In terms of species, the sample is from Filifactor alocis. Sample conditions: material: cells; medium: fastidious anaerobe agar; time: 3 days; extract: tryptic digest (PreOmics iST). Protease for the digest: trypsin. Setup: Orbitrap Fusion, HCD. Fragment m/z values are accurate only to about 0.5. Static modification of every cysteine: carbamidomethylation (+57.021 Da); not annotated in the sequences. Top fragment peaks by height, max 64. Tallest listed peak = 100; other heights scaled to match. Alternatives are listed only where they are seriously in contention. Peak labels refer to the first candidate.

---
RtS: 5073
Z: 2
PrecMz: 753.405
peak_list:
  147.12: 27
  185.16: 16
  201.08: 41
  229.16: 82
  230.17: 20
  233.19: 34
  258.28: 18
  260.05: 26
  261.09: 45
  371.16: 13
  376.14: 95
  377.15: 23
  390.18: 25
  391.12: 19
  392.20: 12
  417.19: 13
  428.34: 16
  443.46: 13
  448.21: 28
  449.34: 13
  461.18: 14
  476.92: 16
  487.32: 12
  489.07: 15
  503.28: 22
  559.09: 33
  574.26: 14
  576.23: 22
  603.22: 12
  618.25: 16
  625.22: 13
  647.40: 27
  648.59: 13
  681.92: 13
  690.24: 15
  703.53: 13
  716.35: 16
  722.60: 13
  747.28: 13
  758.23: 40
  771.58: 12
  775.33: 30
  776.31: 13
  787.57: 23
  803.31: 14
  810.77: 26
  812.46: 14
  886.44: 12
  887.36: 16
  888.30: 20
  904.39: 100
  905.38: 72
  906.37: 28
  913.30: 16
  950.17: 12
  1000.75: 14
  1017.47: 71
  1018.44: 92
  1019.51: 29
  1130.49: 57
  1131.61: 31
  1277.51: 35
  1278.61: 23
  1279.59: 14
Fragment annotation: y1 (147.12); a2 (201.08); b2 (229.16); y2 (260.05); b3 (376.14); b3 isotope (377.15); y4 (448.21); a4 (461.18); b4 (489.07); a5 (574.26); y5 (576.23); y6 (647.40); y6 isotope (648.59); y7 (775.33); y7 isotope (776.31); y8-H2O (886.44); y8-NH3 (887.36); y8 (904.39); y8 isotope (905.38); y9 (1017.47); y10 (1130.49); y10 isotope (1131.61); y11 (1277.51); y11 isotope (1278.61)
Peptide call: VEFLLEQAQGMIK
P(correct): 99%
Runners-up: n/a
Formula: C68H112N16O20S
Theoretical neutral mass: 1504.7960 Da
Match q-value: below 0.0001
Protein match: Cysteine--tRNA ligase (cysS, D6GRR5)
Precursor neutral mass: 1504.795 Da